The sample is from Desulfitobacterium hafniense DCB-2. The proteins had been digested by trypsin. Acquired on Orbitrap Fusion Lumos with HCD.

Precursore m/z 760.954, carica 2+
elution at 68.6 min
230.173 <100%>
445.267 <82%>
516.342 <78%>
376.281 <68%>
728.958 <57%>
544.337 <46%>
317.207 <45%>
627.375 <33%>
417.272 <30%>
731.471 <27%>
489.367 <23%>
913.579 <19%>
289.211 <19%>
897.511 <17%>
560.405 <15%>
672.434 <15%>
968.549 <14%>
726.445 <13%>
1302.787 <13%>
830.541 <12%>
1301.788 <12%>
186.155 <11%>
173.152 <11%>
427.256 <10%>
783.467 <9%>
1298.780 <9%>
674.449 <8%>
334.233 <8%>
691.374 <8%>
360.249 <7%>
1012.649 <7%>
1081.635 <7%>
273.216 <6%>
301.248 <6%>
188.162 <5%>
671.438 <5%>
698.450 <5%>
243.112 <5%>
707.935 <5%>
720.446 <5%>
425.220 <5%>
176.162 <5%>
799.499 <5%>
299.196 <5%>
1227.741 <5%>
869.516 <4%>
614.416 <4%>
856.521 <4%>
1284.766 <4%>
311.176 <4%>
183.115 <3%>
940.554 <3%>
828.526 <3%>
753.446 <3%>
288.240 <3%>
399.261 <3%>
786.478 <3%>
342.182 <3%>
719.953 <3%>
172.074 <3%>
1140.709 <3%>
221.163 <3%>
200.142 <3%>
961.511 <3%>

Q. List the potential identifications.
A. (+229.16)-SQVM(+15.99)VGNAIK(+229.16) (confident, 99%)

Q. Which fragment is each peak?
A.
  172.074 int GN
  230.173 cleaved tag
  243.112 int GNA
  289.211 a1
  317.207 b1
  342.182 int VGNA
  376.281 y1
  417.272 a2
  427.256 b2-H2O
  445.267 b2
  489.367 y2
  516.342 a3
  544.337 b3
  560.405 y3
  627.375 b4-CH4SO
  674.449 y4
  691.374 b4
  726.445 b5-CH4SO
  728.958 precursor-CH4SO²⁺
  731.471 y5
  783.467 b6-CH4SO
  830.541 y6
  897.511 b7-CH4SO
  913.579 y7-CH4SO
  961.511 b7
  968.549 b8-CH4SO
  1012.649 y8-CH4SO
  1081.635 b9-CH4SO
  1140.709 y9-CH4SO